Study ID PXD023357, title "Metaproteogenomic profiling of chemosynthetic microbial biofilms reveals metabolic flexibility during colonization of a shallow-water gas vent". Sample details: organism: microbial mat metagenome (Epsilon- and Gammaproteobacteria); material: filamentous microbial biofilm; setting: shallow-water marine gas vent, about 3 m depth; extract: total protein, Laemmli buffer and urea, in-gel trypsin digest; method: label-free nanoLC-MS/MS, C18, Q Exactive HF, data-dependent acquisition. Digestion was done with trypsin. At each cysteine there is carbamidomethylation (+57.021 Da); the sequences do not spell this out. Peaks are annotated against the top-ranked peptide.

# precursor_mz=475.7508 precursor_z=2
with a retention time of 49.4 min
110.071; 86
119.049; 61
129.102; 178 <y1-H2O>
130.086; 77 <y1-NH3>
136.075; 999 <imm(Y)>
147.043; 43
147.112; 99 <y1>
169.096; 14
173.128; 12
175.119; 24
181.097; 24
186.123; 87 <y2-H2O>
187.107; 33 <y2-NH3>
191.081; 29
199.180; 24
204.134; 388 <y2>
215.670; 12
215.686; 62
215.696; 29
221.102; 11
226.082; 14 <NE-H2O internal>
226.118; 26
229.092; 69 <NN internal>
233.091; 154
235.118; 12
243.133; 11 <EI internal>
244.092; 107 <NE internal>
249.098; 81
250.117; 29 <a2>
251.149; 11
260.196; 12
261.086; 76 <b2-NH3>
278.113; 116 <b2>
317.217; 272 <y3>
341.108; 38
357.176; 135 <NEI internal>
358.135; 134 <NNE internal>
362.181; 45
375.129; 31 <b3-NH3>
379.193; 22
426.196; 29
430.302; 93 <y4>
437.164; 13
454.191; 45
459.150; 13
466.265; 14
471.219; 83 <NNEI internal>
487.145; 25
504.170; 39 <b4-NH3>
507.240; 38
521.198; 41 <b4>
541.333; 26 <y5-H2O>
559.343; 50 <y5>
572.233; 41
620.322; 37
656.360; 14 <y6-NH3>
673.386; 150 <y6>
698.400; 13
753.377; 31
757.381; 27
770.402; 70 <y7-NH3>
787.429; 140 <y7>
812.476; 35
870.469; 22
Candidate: YNNEIIGK
Match confidence: 99%
PTMs: none | Molecular formula: C42H67N11O14 | Calculated monoisotopic mass: 949.4869 Da | Share of listed intensity explained: 75% | Bonds covered: 7 of 7 | Precursor neutral mass: 949.487 Da | Order not shown by the fragments: none